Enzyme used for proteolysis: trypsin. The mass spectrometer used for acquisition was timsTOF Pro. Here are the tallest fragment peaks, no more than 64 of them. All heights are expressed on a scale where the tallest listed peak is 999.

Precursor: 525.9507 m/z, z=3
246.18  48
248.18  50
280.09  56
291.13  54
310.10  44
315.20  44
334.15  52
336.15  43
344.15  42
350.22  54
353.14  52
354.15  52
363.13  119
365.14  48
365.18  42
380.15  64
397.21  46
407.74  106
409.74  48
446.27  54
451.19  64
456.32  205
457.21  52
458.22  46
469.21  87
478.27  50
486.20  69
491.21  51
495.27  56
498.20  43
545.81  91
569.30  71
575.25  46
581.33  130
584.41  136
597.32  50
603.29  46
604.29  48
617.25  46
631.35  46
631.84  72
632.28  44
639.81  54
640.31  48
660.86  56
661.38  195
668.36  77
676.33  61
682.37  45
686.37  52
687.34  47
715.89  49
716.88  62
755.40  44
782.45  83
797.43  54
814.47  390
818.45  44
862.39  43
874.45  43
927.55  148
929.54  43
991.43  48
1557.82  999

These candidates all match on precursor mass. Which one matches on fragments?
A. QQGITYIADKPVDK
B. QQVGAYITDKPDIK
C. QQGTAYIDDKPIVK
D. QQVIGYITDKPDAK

Which one? C, QQGTAYIDDKPIVK.

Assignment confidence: 99%
Explained peaks: 246.18 -> y2, 336.15 -> internal TAY, 350.22 -> y6^2, 407.74 -> y7^2, 456.32 -> y4, 469.21 -> b5-17, 545.81 -> y9^2, 581.33 -> y10^2, 584.41 -> y5, 631.84 -> y11^2, 632.28 -> b6-17, 715.89 -> y13-17^2, 797.43 -> y7-17, 814.47 -> y7, 927.55 -> y8